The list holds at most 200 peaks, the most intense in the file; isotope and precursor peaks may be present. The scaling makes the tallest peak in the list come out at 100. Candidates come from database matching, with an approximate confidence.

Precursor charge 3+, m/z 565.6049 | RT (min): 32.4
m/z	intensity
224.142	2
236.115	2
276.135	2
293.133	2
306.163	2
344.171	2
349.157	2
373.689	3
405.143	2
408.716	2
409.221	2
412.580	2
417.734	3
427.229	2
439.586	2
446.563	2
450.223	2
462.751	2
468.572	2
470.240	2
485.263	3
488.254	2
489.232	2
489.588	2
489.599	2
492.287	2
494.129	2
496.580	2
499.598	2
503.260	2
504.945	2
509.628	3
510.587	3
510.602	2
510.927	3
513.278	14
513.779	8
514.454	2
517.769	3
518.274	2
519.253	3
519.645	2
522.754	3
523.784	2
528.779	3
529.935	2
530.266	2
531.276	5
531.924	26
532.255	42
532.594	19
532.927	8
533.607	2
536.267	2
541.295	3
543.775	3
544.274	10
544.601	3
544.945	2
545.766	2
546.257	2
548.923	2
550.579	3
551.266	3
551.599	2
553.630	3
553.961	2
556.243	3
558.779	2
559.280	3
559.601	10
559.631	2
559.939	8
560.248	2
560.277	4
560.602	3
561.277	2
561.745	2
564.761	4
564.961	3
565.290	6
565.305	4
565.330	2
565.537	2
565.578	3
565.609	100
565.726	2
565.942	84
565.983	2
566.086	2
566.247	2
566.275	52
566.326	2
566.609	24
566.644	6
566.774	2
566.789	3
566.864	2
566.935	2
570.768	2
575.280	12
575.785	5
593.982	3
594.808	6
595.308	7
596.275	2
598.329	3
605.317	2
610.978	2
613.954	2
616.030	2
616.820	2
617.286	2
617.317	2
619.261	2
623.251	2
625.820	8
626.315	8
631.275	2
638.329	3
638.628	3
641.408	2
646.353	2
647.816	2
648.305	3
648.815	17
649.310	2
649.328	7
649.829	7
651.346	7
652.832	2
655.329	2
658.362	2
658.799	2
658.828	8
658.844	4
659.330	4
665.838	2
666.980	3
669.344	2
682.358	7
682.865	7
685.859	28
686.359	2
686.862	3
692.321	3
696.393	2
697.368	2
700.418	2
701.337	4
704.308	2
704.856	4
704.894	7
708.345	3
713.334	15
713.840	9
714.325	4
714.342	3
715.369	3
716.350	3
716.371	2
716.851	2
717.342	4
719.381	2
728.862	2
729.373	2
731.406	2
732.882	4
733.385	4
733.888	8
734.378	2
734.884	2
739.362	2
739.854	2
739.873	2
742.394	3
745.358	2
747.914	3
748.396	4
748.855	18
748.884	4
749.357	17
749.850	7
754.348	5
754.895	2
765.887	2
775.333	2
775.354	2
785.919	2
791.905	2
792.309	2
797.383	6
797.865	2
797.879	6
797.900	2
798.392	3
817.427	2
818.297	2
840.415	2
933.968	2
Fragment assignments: y_7(2+) 417.734 | y_9(2+) +AE 517.769 | y_10(2+) +D 575.280 | y_11(2+) +F 648.815 | y_12(2+) +Q(deam) 713.334 | y_13(2+) +A 748.855 | y_14(2+) +P 797.383 | y_14(3+) 531.924 | b_5 546.257 | b_13(2+) 701.337 | y_6-CH4SO 641.408 | y_7-NH3 817.427 | y_11-CH4SO(2+) 616.820 | y_13-CH4SO(2+) 716.851 | y_13-H2O(2+) 739.854 | b_13-H2O(2+) 692.321 | parent-CH4SO(3+) 544.274 | parent-H2O(3+) 559.601 | parent(3+) 565.609 | y_9(2+) 13C 518.274 | y_14(3+) 13C 532.255 | y_14(3+) 13C2 532.594 | y_14(3+) 13C3 532.927 | parent-H2O(3+) 13C 559.939 | parent-H2O(3+) 13C2 560.277 | parent(3+) 13C 565.942 | y_10(2+) 13C 575.785 | y_11-CH4SO(2+) 13C 617.317 | y_12(2+) 13C 713.840 | y_12(2+) 13C2 714.342 | y_13(2+) 13C 749.357 | y_14(2+) 13C 797.879
Proposed peptide: TPAQ(deam)FDAEELRAAM(ox)K
ID confidence: 0.99
Modified residues: deamidation on Q4 and oxidation on M14
Monoisotopic mass: 1693.7981 Da
Precursor mass error: -3.1 ppm
Matched intensity: 44%
Neutral mass: 1693.793 Da
Residues the ladder does not order: A7-E8, E9-A13, M14-K15

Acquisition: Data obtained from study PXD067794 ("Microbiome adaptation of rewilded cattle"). The sample under study is from Bos taurus. The sample: material: feces; setting: rewilded free-ranging herd, forest and coastal foraging; extract: microbial cell protein, in-gel tryptic digest. The proteins were cleaved with trypsin. What were the spectra measured on? timsTOF Pro.